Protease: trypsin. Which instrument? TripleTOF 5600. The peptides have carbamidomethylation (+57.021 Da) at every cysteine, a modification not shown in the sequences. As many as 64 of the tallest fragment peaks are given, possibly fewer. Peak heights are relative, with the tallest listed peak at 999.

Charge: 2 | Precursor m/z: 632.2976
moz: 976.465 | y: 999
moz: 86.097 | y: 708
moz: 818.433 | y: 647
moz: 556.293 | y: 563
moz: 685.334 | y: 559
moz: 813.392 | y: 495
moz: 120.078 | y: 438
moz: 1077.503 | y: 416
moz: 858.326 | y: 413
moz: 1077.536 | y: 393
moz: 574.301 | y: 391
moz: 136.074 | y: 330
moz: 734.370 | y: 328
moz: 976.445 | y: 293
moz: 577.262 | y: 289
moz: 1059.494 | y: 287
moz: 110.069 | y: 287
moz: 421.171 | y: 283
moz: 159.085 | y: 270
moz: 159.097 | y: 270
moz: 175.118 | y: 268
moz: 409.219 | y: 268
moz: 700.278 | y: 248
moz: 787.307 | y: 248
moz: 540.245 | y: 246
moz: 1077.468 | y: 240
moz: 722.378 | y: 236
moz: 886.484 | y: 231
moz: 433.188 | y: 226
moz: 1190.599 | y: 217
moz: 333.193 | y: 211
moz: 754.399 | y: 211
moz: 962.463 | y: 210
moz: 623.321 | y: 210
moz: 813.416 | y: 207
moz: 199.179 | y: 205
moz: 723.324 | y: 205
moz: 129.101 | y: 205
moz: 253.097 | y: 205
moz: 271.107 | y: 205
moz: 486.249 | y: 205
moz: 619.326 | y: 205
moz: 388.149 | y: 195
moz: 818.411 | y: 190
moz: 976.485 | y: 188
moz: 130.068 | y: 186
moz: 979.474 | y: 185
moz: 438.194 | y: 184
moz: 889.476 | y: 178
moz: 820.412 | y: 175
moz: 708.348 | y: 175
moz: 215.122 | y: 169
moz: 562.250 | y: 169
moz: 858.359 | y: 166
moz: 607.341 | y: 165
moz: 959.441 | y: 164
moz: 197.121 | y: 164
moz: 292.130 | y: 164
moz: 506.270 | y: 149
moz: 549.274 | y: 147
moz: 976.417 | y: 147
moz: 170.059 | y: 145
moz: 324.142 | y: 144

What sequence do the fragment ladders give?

Precursor (2+) at m/z 632.2976: neutral mass 1262.581 Da.

Take water plus a proton (19.018) as the start and read the y series from the C-terminus:
y1 175.118: +156.100 = R
y3 409.219: +234.101 = a gap, perhaps A + Y, or F + S, or H + P
y4 556.293: +147.074 = F
y5 685.334: +129.041 = E
y6 813.392: +128.058 = Q
y7 976.445: +163.053 = Y
y8 1077.503: +101.058 = T
Delta mass, final y ion to intact peptide (MH+): 186.08 = W

Together the steps give WTYQEF[234.101 Da]R, with each open stretch written as its mass.

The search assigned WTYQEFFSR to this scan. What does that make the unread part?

234.101 Da is FS, whose residues add up to 234.100.
Whole peptide: calculated 1262.572 Da, measured 1262.581.

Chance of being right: 99%
Peak identities: {"y4": 556.293, "y5": 685.334, "y6": 813.392, "imm(F)": 120.078, "y8": 1077.503, "imm(Y)": 136.074, "y7": 976.445, "y8-H2O": 1059.494, "int YQE": 421.171, "y1": 175.118, "y3": 409.219, "b3-H2O": 433.188, "y7-NH3": 959.441}